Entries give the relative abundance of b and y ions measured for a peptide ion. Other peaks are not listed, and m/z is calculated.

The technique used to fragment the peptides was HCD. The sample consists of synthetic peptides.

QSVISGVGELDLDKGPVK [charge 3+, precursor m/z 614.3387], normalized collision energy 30
707.38 <100> [y14^2]
663.87 <43> [y13^2]
147.11 <41> [y1]
763.92 <39> [y15^2]
585.82 <38> [y11^2]
871.49 <32> [y8]
798.42 <22> [b16^2]
813.46 <22> [y16^2]
984.57 <20> [y9]
756.46 <16> [y7]
216.10 <15> [b2]
1170.64 <15> [y11]
315.17 <13> [b3]
557.31 <12> [y10^2]
635.36 <12> [y12^2]
400.26 <11> [y4]
528.35 <11> [y5]
643.38 <10> [y6]
856.98 <8> [y17^2]
492.79 <7> [y9^2]
378.73 <7> [y7^2]
436.25 <5> [y8^2]

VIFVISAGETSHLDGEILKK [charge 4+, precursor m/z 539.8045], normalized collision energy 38
213.16 <100> [b2]
360.23 <85> [b3]
275.21 <51> [y2]
147.11 <36> [y1]
792.92 <34> [y15^2]
713.88 <33> [y13^2]
915.55 <26> [y8]
802.47 <26> [y7]
687.44 <24> [y6]
459.30 <24> [b4]
388.29 <23> [y3]
749.40 <18> [y14^2]
620.85 <16> [y11^2]
526.81 <14> [y9^2]
1052.61 <13> [y9]
501.38 <13> [y4]
849.46 <13> [y16^2]
570.32 <10> [y10^2]
1139.64 <10> [y10]
1240.69 <7> [y11]
685.37 <5> [y12^2]
630.42 <2> [y5]

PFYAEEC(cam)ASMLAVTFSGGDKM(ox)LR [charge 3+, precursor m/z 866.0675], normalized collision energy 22
1176.54 <100> [y21^2]
1095.01 <62> [y20^2]
245.13 <60> [b2]
994.97 <42> [y18^2]
930.44 <37> [y17^2]
1059.49 <34> [y19^2]
408.19 <29> [b3]
608.27 <27> [b5]
479.23 <25> [b4]
850.43 <17> [y16^2]
737.31 <14> [b6]
1026.50 <10> [y9]
792.40 <10> [y7]
879.44 <8> [y8]
814.91 <8> [y15^2]
1127.55 <8> [y10]
968.38 <8> [b8]
649.33 <6> [y12^2]

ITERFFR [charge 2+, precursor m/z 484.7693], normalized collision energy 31
175.12 <100> [y1]
215.14 <26> [b2]
313.18 <22> [y4^2]
469.26 <15> [y3]
322.19 <10> [y2]
344.18 <10> [b3]
794.42 <7> [b6]
500.28 <6> [b4]

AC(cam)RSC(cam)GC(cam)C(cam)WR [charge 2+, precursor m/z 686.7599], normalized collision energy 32
175.12 <100> [y1]
985.34 <92> [y7]
1012.32 <60> [b8]
738.28 <55> [y5]
232.08 <48> [b2]
898.31 <37> [y6]
852.29 <31> [b7]
388.18 <27> [b3]
361.20 <22> [y2]
571.23 <21> [y8^2]
635.24 <21> [b5]

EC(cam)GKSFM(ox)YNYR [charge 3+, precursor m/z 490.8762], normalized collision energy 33
615.29 <100> [y4]
452.23 <52> [y3]
591.27 <39> [y9^2]
175.12 <33> [y1]
338.18 <30> [y2]
996.42 <20> [y7]
455.20 <19> [y6^2]
762.32 <14> [y5]
671.29 <10> [y10^2]
909.39 <8> [y6]
562.76 <7> [y8^2]
381.67 <3> [y5^2]
290.08 <3> [b2]
709.30 <2> [b6]
308.15 <1> [y4^2]

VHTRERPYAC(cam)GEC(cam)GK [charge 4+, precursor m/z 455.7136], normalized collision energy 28
574.26 <100> [y14^3]
528.57 <51> [y13^3]
364.16 <19> [y3]
550.23 <19> [y5]
555.79 <16> [b9^2]
664.32 <13> [b11^2]
493.21 <10> [y4]
728.84 <8> [b12^2]
237.13 <7> [b2]
370.86 <6> [b9^3]
635.81 <6> [b10^2]
147.11 <6> [y1]
204.13 <6> [y2]
424.21 <4> [b10^3]
520.28 <4> [b8^2]
710.26 <4> [y6]
486.23 <3> [b12^3]
494.89 <3> [y12^3]
355.63 <2> [y6^2]
338.18 <1> [b3]
347.19 <1> [b8^3]
741.83 <1> [y12^2]
558.58 <1> [b14^3]
182.59 <1> [y3^2]
443.22 <1> [b11^3]
275.62 <1> [y5^2]

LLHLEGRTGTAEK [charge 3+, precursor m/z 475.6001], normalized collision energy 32
599.81 <100> [y11^2]
531.28 <79> [y10^2]
364.23 <33> [b3]
147.11 <30> [y1]
948.47 <24> [y9]
474.74 <24> [y9^2]
410.22 <18> [y8^2]
1061.56 <17> [y10]
656.35 <12> [y12^2]
819.43 <10> [y8]
227.18 <7> [b2]
448.24 <6> [y4]
539.80 <6> [b10^2]
276.16 <5> [y2]
639.84 <5> [b12^2]
575.32 <4> [b11^2]
505.26 <3> [y5]
347.19 <3> [y3]
477.32 <3> [b4]
606.31 <2> [y6]
489.28 <1> [b9^2]

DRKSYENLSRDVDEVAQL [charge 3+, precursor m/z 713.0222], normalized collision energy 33
854.40 <100> [b14^2]
789.88 <58> [b13^2]
903.93 <34> [b15^2]
939.45 <29> [b16^2]
132.10 <15> [y1]
260.16 <14> [y2]
682.83 <13> [b11^2]
732.37 <8> [b12^2]
1003.48 <8> [b17^2]
244.13 <5> [b4^2]
331.20 <4> [y3]
272.14 <4> [b2]
625.32 <3> [b10^2]
779.37 <3> [b6]
400.23 <2> [b3]
390.19 <1> [b6^2]
893.41 <1> [b7]
487.26 <1> [b4]
650.33 <1> [b5]
447.21 <1> [b7^2]
503.75 <1> [b8^2]
547.27 <1> [b9^2]

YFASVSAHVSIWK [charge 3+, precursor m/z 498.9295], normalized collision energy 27
592.82 <100> [y11^2]
666.36 <34> [y12^2]
557.31 <30> [y10^2]
147.11 <21> [y1]
927.50 <21> [y8]
311.14 <20> [b2]
840.47 <14> [y7]
513.79 <14> [y9^2]
533.31 <12> [y4]
464.26 <12> [y8^2]
769.44 <11> [y6]
333.19 <10> [y2]
420.74 <9> [y7^2]
481.74 <9> [b9^2]
385.22 <5> [y6^2]
632.38 <4> [y5]
1113.61 <3> [y10]

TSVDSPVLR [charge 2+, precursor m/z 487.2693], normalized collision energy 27
686.38 <100> [y6]
785.45 <64> [y7]
571.36 <48> [y5]
189.09 <40> [b2]
484.32 <28> [y4]
872.48 <11> [y8]
403.18 <5> [b4]
175.12 <4> [y1]
393.23 <4> [y7^2]
286.18 <3> [y5^2]
288.16 <2> [b3]
288.20 <2> [y2]
436.75 <2> [y8^2]
387.27 <1> [y3]
490.21 <1> [b5]
242.67 <1> [y4^2]
799.42 <1> [b8]
343.70 <1> [y6^2]

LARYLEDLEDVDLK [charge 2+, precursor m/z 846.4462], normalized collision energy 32
1432.70 <100> [b12]
1218.60 <77> [b10]
260.20 <74> [y2]
861.45 <55> [b7]
147.11 <42> [y1]
375.22 <24> [y3]
474.29 <21> [y4]
1103.57 <19> [b9]
974.53 <17> [b8]
609.80 <16> [b10^2]
746.42 <16> [b6]
1545.78 <13> [b13]
1317.67 <10> [b11]
589.32 <10> [y5]
831.45 <9> [y7]
617.38 <8> [b5]
341.23 <8> [b3]
487.77 <5> [b8^2]
431.23 <5> [b7^2]
946.47 <4> [y8]
1351.66 <3> [y11]
716.85 <3> [b12^2]
552.29 <3> [b9^2]
718.36 <3> [y6]
185.13 <3> [b2]
1188.60 <2> [y10]
504.29 <2> [b4]
789.90 <1> [y13^2]
754.39 <1> [y12^2]